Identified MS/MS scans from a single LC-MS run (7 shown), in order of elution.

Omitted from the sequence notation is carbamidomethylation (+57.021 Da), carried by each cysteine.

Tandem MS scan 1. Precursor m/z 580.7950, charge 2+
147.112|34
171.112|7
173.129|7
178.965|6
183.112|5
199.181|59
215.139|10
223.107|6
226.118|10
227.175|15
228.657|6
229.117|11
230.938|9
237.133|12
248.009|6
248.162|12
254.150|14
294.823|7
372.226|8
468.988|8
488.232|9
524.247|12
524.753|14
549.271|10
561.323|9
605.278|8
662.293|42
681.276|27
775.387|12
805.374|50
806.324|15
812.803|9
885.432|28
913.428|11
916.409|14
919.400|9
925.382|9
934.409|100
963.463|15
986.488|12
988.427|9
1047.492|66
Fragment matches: {"y1": 147.112, "y2": 248.162, "y7": 805.374, "y8": 934.409, "y9": 1047.492, "y9²⁺": 524.247, "b2": 227.175, "b8": 913.428, "y8-H2O": 916.409, "a2": 199.181, "a8": 885.432, "y9²⁺ 13C": 524.753}
Putative IDs:
1. ILESEGYVTK with a sodium ion in place of a proton (+21.982 Da); the site is not settled [high, 90%]

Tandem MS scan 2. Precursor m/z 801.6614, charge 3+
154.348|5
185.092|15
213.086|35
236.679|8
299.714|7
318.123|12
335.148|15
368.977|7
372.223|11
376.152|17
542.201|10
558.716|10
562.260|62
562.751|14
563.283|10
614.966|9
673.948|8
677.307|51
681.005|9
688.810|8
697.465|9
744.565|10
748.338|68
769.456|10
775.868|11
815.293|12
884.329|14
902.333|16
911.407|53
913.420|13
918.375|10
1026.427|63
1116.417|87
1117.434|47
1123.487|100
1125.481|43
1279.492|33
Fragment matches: {"y2": 335.148, "y5": 677.307, "y6": 748.338, "y7": 911.407, "y8": 1026.427, "y9": 1123.487, "b5": 542.201, "b8": 815.293, "b9": 902.333, "b11": 1116.417, "b11²⁺": 558.716, "b12": 1279.492, "y2-NH3": 318.123, "b9-H2O": 884.329, "internal-PD-CO": 185.092, "internal-PD": 213.086, "internal-DYP": 376.152}
Putative IDs:
1. DMGTHSADSVDYPDYADQVCR isolated at M+1 [very high, 99%]

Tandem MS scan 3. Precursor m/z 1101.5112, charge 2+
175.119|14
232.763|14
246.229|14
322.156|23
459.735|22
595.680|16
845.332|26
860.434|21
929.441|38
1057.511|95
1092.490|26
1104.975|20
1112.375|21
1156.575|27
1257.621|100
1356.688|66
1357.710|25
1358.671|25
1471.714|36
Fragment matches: {"y1": 175.119, "y8": 929.441, "y9": 1057.511, "y10": 1156.575, "y11": 1257.621, "y12": 1356.688, "y13": 1471.714, "b6": 845.332, "a2": 322.156, "precursor-NH3²⁺": 1092.490}
Putative IDs:
1. YWENHDVTVQAYSSAQFR isolated at M+1 [high, 90%]

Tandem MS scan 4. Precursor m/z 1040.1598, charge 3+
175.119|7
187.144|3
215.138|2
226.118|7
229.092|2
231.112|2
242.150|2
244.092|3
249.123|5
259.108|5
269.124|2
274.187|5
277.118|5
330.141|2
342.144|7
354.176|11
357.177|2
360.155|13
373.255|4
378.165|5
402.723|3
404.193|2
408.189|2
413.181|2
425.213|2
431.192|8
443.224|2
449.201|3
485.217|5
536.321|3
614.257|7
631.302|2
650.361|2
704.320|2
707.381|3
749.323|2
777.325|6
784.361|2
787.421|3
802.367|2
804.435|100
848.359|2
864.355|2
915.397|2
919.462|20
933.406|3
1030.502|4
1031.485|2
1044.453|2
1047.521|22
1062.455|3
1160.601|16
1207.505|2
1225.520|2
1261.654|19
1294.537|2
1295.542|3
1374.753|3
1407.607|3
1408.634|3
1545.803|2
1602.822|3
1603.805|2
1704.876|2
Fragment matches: {"y1": 175.119, "y2": 274.187, "y3": 373.255, "y4": 536.321, "y5": 650.361, "y6": 707.381, "y7": 804.435, "y7²⁺": 402.723, "y8": 919.462, "y9": 1047.521, "y10": 1160.601, "y11": 1261.654, "y14": 1545.803, "y15": 1602.822, "b2": 277.118, "b3": 378.165, "b4": 449.201, "b7": 802.367, "b8": 933.406, "b9": 1062.455, "b10": 1225.520, "y9-NH3": 1030.502, "b2-H2O": 259.108, "b3-H2O": 360.155, "b4-H2O": 431.192, "b7-H2O": 784.361, "b8-H2O": 915.397, "b9-H2O": 1044.453, "b10-H2O": 1207.505, "b11-H2O": 1294.537, "a2": 249.123, "internal-LT-CO": 187.144, "internal-LT": 215.138, "internal-PQ": 226.118, "internal-GGN": 229.092, "internal-LQ": 242.150, "internal-QD": 244.092, "internal-PGN": 269.124, "internal-TGGN": 330.141, "internal-PQQ": 354.176, "internal-LQD": 357.177, "internal-APQQ": 425.213, "internal-PQQM": 485.217, "internal-PQQME": 614.257, "internal-PQQMEY": 777.325, "b11-H2O 13C": 1295.542}
Putative IDs:
1. EFTAPQQMEYSTTGGNLTLQDPGNYVVR isolated at M+2 [very high, 98%]

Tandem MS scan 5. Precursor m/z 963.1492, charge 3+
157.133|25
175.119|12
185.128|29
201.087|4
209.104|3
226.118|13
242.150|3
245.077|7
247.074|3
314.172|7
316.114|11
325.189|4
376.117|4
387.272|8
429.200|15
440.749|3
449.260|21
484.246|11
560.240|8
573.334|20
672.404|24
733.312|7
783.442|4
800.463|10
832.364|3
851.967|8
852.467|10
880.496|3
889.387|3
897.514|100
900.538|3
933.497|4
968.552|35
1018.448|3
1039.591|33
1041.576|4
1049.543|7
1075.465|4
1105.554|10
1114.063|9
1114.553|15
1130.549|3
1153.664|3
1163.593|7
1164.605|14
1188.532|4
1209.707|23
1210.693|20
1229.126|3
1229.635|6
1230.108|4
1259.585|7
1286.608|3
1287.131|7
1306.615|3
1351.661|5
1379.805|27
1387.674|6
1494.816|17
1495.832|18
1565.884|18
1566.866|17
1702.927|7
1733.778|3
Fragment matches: {"y1": 175.119, "y3": 387.272, "y5": 573.334, "y6": 672.404, "y7": 800.463, "y8": 897.514, "y8²⁺": 449.260, "y9": 968.552, "y10": 1039.591, "y12": 1209.707, "y14": 1379.805, "y15": 1494.816, "y16": 1565.884, "y16²⁺": 783.442, "y17": 1702.927, "y17²⁺": 851.967, "y18²⁺": 933.497, "y20²⁺": 1049.543, "y21²⁺": 1114.063, "y22²⁺": 1163.593, "y23²⁺": 1229.126, "b2": 185.128, "b3": 314.172, "b4": 429.200, "b5": 560.240, "b8": 889.387, "b25²⁺": 1306.615, "y8-NH3": 880.496, "y8-NH3²⁺": 440.749, "y21-NH3²⁺": 1105.554, "a2": 157.133, "internal-AE": 201.087, "internal-HA": 209.104, "internal-PQ": 226.118, "internal-GLA": 242.150, "internal-ED": 245.077, "internal-DM": 247.074, "internal-AED": 316.114, "internal-PQV": 325.189, "internal-EDM": 376.117, "y17²⁺ 13C": 852.467, "y23²⁺ 13C": 1229.635, "y15 13C": 1495.832}
Putative IDs:
1. LAEDMVETMYHAN[Deamidated]GIGLAAPQVGELVR isolated at M+2 [high, 90%]

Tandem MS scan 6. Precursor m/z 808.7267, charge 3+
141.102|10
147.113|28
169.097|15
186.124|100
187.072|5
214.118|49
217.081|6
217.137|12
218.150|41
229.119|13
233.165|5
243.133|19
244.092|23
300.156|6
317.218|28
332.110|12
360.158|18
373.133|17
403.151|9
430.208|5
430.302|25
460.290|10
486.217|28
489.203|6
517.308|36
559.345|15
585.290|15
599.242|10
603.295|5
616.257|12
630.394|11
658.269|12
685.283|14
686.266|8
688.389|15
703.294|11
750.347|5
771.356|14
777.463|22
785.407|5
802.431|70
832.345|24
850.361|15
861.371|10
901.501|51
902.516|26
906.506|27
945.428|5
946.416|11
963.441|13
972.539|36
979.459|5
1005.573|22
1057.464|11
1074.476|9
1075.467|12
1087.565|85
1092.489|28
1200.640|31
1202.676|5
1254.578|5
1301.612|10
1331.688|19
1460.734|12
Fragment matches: {"y1": 147.113, "y2": 218.150, "y3": 317.218, "y4": 430.302, "y5": 559.345, "y6": 688.389, "y7": 802.431, "y8": 901.501, "y9": 972.539, "y10": 1087.565, "y11": 1200.640, "y12": 1331.688, "y13": 1460.734, "b2": 214.118, "b6": 616.257, "b7": 703.294, "b8": 850.361, "b9": 963.441, "b10": 1092.489, "y7-NH3": 785.407, "b7-H2O": 685.283, "b7-NH3": 686.266, "b8-H2O": 832.345, "b9-H2O": 945.428, "b9-NH3": 946.416, "b10-H2O": 1074.476, "b10-NH3": 1075.467, "a2": 186.124, "internal-DA": 187.072, "internal-SE": 217.081, "internal-LD": 229.119, "internal-LE": 243.133, "internal-NE": 244.092, "internal-LDA": 300.156, "internal-SED": 332.110, "internal-MLD": 360.158, "internal-NEE": 373.133, "internal-NEEL": 486.217, "internal-EMLD": 489.203}
Putative IDs:
1. NVSEDASFLEMLDAVNEELVAK isolated at M+1 [very high, 99%]

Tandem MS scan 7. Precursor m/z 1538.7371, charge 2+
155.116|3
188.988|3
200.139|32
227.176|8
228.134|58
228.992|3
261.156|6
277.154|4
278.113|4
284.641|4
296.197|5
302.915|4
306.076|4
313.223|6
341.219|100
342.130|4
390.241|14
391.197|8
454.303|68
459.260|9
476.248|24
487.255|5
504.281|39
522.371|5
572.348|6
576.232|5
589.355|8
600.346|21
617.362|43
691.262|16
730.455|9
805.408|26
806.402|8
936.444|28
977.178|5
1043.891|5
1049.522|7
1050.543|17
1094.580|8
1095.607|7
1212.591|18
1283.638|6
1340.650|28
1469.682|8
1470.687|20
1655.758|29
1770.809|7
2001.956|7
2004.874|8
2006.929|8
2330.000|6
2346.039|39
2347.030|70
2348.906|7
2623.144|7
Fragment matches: {"y2": 261.156, "y4": 476.248, "y7": 805.408, "y8": 936.444, "y9": 1049.522, "y10": 1212.591, "y11": 1283.638, "y12": 1340.650, "y13": 1469.682, "y14": 1655.758, "y15": 1770.809, "y17": 2004.874, "y20": 2346.039, "b2": 228.134, "b3": 341.219, "b4": 454.303, "b5": 617.362, "b6": 730.455, "b5-NH3": 600.346, "a2": 200.139, "a3": 313.223, "internal-IL": 227.176, "internal-IY": 277.154, "internal-PDE": 342.130, "internal-LIY": 390.241, "internal-PDEYA": 576.232, "y13 13C": 1470.687, "y20 13C": 2347.030}
Putative IDs:
1. NILIYLPDEYADWEGAYLMSELSQNK isolated at M+1 [very high, 99%]

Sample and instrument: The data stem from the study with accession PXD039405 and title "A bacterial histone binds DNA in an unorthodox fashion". The study tests whether the histone-fold protein Bd0055 is an abundant chromatin component in the predatory bacterium Bdellovibrio bacteriovorus. Label-free proteomics was done on whole cell extracts of attack-phase cells and on sucrose-gradient fractions (soluble top fraction versus nucleoid fraction) to measure protein abundance and nucleoid enrichment. This deposit holds whole cell extract runs and top-fraction runs, each in duplicate. Conditions of this sample: organism: Bdellovibrio bacteriovorus; material: cells; extract: whole cell extract; method: Q Exactive, HCD, 120 min gradient. Digest: trypsin. Peptides were fragmented with HCD.